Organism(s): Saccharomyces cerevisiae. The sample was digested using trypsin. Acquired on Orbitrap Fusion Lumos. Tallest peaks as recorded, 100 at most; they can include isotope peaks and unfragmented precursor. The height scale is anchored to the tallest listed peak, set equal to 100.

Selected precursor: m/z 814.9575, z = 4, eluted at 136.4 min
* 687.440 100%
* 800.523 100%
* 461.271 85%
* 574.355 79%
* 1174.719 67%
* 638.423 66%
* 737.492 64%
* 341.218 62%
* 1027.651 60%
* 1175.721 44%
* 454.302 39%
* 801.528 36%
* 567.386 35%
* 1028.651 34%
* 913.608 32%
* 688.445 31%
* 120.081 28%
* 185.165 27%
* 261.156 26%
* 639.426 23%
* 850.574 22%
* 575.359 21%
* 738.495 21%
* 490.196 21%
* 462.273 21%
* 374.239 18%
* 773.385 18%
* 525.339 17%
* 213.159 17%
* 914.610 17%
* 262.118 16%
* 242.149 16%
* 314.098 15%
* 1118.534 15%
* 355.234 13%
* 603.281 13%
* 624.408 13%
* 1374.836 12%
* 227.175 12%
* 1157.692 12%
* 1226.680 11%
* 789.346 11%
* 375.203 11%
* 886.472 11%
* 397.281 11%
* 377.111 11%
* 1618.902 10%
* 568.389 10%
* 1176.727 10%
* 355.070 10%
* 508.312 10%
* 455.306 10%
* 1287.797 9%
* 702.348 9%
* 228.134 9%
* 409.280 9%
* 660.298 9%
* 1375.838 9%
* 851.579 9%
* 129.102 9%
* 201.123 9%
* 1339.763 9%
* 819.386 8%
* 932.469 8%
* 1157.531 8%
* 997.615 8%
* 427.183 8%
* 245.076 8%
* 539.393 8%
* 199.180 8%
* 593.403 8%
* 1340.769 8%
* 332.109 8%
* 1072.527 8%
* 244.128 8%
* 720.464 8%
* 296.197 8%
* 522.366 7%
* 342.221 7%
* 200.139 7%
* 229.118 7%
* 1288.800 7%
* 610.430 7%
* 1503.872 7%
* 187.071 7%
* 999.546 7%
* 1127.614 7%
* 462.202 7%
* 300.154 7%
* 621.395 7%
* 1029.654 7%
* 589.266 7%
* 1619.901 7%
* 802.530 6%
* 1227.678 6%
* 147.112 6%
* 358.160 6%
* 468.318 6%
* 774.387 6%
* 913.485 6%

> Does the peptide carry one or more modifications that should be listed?
Affirmative: oxidation on M9.

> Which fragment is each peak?
  147.112 y1
  261.156 y2
  374.239 y3
  461.271 y4
  574.355 y5
  687.440 y6
  800.523 y7
  913.608 y8
  1027.651 y9
  1174.719 y10
  1287.797 y11
  1374.836 y12
  1503.872 y13
  1618.902 y14
  213.159 b2
  341.218 b3
  454.302 b4
  567.386 b5
  638.423 b6
  737.492 b7
  850.574 b8
  997.615 b9
  1226.680 b11
  1339.763 b12
  129.102 y1-H2O
  244.128 y2-NH3
  1157.692 y10-NH3
  621.395 b6-NH3
  720.464 b7-NH3
  185.165 a2
  539.393 a5
  610.430 a6
  187.071 internal GE
  199.180 internal LL-CO
  200.139 internal NI-CO
  201.123 internal SL
  227.175 internal LL
  228.134 internal NI
  229.118 internal ID
  242.149 internal LQ
  245.076 internal DE
  262.118 internal FN
  300.154 internal IGE
  314.098 internal DES-H2O
  332.109 internal DES
  355.234 internal LQL
  358.160 internal EID
  375.203 internal LFN
  377.111 internal M[Oxidation]DN
  397.281 internal LLAV
  468.318 internal LQLL
  490.196 internal IM[Oxidation]DN
  120.081 imm F
  342.221 b3 iso1
  455.306 b4 iso1
  462.273 y4 iso1
  568.389 b5 iso1
  575.359 y5 iso1
  639.426 b6 iso1
  688.445 y6 iso1
  738.495 b7 iso1
  801.528 y7 iso1
  802.530 y7 iso2
  851.579 b8 iso1
  914.610 y8 iso1
  1028.651 y9 iso1
  1029.654 y9 iso2
  1175.721 y10 iso1
  1176.727 y10 iso2
  1227.678 b11 iso1
  1288.800 y11 iso1
  1340.769 b12 iso1
  1375.838 y12 iso1
  1619.901 y14 iso1

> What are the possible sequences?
{"VLQLLAVIM[Oxidation]DNIGEIDESLFNLLILSLNK": "confident, 99%"}

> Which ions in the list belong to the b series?
b2, b3, b4, b5, b6, b7, b8, b9, b11 and b12.

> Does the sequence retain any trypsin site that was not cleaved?
Missed sites: 0.

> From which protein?
Condensin complex subunit 3 (YCG1, Q06680), residues 137 to 165.